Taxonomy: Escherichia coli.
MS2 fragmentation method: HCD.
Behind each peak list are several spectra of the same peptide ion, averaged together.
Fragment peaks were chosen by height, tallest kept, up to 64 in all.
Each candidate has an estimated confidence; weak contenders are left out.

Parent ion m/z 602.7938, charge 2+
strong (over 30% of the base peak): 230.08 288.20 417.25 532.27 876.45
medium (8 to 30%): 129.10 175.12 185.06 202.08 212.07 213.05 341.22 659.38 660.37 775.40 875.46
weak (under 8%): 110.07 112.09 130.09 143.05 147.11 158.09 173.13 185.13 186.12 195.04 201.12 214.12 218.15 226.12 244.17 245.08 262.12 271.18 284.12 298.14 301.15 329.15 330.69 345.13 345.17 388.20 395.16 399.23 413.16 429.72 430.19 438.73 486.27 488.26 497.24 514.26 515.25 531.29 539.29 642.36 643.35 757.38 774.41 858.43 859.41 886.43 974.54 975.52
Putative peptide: DNVTDKN[Deamidated]ELR
ID confidence: 0.99
Modifications: deamidation on N7
Chemical formula: C48H81N15O21
From protein: Asparagine synthetase B [glutamine-hydrolyzing] (asnB, P22106)
Protein positions: 204-213
Species: Escherichia coli
Residues whose order the peaks leave open: D1-N2
Ions assigned:
  175.12 y1 +R
  288.20 y2 +L
  417.25 y3 +E
  532.27 y4 +N[Deamidated]
  660.37 y5 +K
  330.69 y5^2
  775.40 y6 +D
  388.20 y6^2
  876.45 y7 +T
  438.73 y7^2
  975.52 y8 +V
  488.26 y8^2
  230.08 b2 +DN
  329.15 b3 +V
  430.19 b4 +T
  158.09 y1-NH3
  271.18 y2-NH3
  399.23 y3-H2O
  514.26 y4-H2O
  515.25 y4-NH3
  642.36 y5-H2O
  643.35 y5-NH3
  757.38 y6-H2O
  858.43 y7-H2O
  859.41 y7-NH3
  429.72 y7-H2O^2
  212.07 b2-H2O
  213.05 b2-NH3
  413.16 b4-NH3
  202.08 a2
  301.15 a3
  173.13 int(VT-CO)
  186.12 int(NV-CO)
  201.12 int(VT)
  214.12 int(NV)
  245.08 int(N[Deamidated]E)
  345.17 int(TDK)
  112.09 imm R-NH3